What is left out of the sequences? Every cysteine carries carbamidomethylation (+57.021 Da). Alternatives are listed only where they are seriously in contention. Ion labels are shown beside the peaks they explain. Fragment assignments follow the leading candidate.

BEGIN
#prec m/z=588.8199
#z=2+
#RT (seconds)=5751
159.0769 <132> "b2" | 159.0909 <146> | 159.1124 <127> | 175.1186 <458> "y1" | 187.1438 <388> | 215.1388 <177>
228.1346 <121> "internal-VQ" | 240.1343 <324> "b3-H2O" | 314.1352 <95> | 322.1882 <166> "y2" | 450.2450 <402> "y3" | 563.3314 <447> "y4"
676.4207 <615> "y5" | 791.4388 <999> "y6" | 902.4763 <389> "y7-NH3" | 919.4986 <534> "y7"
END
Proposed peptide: ASVQDLLQFR, probability 0.99
PTMs: none | Elemental formula: C52H85N15O16 | Matched intensity: 83% | Backbone bonds with an ion: 8 of 9 | Precursor neutral mass: 1175.625 Da

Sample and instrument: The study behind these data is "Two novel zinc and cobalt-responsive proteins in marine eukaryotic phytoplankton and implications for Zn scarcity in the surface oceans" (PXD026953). The sample: organism: Thalassiosira pseudonana; strain: CCMP1335; material: whole cells; treatment: cobalt added (no zinc); time: log phase; medium: EDTA-buffered trace metal seawater medium. Proteins were cut into peptides with trypsin. The mass spectrometer was Q Exactive.